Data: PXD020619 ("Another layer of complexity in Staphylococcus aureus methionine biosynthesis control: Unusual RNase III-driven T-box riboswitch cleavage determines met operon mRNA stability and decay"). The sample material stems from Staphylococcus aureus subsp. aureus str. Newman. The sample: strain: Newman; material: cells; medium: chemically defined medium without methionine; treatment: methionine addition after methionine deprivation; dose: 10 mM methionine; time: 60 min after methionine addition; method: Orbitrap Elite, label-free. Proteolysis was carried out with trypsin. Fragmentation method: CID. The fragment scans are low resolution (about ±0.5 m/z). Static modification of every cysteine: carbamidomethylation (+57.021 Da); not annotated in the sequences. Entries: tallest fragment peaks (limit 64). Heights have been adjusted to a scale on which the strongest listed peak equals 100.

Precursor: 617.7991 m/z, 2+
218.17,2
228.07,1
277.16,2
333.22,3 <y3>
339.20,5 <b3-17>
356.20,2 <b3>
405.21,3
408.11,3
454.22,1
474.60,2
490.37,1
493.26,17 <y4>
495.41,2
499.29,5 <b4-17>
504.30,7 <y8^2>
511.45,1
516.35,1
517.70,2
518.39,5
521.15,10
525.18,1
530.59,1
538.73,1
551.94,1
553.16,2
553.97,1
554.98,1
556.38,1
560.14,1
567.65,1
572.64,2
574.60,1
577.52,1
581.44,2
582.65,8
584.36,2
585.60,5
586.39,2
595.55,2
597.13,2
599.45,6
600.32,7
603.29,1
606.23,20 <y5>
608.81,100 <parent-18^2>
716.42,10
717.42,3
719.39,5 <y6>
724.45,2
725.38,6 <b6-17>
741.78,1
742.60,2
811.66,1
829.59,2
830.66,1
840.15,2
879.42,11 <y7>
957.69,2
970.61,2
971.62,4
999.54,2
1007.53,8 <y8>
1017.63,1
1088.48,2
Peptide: QVQCIICDAK (99%)
Modifications: only the fixed ones; Elemental formula: C50H87N15O17S2; Precursor mass error: -0.8 ppm; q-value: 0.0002; Species: Staphylococcus aureus; Neutral mass: 1233.584 Da